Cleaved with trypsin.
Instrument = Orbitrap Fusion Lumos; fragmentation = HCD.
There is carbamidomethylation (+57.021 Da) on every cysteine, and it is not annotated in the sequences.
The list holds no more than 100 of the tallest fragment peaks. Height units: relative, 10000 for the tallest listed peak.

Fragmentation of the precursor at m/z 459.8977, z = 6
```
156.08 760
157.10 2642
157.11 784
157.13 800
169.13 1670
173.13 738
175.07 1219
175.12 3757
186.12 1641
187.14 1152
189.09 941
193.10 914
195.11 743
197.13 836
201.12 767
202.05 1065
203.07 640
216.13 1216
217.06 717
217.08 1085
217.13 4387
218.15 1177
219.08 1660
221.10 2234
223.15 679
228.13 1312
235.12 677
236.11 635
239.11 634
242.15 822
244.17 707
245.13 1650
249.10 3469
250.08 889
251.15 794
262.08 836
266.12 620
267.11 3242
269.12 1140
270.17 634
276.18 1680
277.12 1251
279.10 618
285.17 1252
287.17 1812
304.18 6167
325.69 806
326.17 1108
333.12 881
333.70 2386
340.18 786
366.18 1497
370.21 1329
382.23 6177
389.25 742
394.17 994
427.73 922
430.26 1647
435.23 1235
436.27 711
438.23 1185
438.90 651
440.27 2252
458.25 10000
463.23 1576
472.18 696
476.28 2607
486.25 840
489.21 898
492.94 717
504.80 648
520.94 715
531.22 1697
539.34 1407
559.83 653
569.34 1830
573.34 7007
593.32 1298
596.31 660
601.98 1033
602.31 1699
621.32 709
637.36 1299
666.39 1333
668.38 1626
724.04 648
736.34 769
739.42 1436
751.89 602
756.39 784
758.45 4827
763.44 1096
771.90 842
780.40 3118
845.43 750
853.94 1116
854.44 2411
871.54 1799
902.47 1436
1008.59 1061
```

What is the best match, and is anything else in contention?
GVAM(ox)NPVEHPFGGGN(deam)HQHIGKPSTIR, probability 0.90

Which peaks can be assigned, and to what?
m/z 157.10: b2+
m/z 157.11: y1-H2O+
m/z 175.12: y1+
m/z 186.12: y3-H2O++
m/z 228.13: b3+
m/z 287.17: y5++
m/z 326.17: internal PVE
m/z 333.12: internal AM(ox)N
m/z 366.18: internal VEH
m/z 389.25: y3+
m/z 436.27: y8++
m/z 463.23: internal PVEH
m/z 472.18: b5-NH3+
m/z 476.28: y4+
m/z 489.21: b5+
m/z 504.80: y9++
m/z 531.22: internal PFGGGN(deam)
m/z 559.83: y10-H2O++
m/z 573.34: y5+
m/z 601.98: y17+++
m/z 602.31: y17+++ isotope
m/z 637.36: y11++
m/z 751.89: y14++
m/z 758.45: y7+
m/z 780.40: y15++
m/z 845.43: y16-NH3++
m/z 853.94: y16++
m/z 871.54: y8+
m/z 902.47: y17++
m/z 1008.59: y9+

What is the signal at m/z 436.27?
mz=436.27; ion=y8++; description=the last 8 residues (IGKPSTIR), charge 2+